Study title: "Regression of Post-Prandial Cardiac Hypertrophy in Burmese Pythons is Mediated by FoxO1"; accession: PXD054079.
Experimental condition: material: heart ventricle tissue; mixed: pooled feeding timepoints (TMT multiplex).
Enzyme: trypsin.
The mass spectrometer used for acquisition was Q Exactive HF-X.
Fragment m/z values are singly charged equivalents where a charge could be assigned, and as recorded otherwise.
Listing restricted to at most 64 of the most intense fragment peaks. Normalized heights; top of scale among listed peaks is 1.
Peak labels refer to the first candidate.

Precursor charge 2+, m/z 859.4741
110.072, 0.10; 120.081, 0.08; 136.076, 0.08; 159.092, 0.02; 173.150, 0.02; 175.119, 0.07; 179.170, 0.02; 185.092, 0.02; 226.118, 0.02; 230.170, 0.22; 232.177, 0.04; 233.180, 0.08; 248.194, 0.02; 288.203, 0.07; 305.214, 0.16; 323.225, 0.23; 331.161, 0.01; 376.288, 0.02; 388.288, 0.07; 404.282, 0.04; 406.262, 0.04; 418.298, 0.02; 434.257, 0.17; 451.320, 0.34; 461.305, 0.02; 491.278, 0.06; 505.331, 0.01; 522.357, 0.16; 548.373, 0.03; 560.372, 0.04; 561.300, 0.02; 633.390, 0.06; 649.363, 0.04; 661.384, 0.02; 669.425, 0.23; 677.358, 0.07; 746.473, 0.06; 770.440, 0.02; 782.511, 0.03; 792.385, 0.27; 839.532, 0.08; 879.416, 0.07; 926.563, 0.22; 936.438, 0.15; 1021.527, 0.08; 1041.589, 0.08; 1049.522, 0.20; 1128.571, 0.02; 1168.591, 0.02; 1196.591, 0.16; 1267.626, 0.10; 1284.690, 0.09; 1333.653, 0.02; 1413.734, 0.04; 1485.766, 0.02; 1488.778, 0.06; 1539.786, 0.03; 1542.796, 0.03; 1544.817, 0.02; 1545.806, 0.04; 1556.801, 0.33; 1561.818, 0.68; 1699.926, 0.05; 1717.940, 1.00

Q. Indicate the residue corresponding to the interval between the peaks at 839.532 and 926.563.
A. They sit 87.031 apart, and that matches serine (S) (residue mass 87.032).

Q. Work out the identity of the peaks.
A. y1 +K[+304.2071] (451.32) | y2 +A (522.36) | y3 +F (669.43) | y4 +I (782.51) | y5 +G (839.53) | y6 +S (926.56) | y7 +D (1041.59) | y9 +GW (1284.69) | b1 +[+304.2071]-E (434.26) | b2 +G (491.28) | b3 +W (677.36) | b4 +D (792.39) | b5 +S (879.42) | b6 +G (936.44) | b7 +I (1049.52) | b8 +F (1196.59) | b9 +A (1267.63) | y2-NH3 (505.33) | a1 (406.26) | a3 (649.36) | a7 (1021.53) | a8 (1168.59) | precursor (1717.94) | imm F (120.08) | imm W (159.09) | whole tag (305.21)

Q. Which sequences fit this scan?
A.
1. [+304.2071]-EGWDSGIFAK[+304.2071] [near certain]

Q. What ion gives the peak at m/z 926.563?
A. Ion y6 is the peak at m/z 926.563: the last 6 residues (SGIFAK), charge 1+.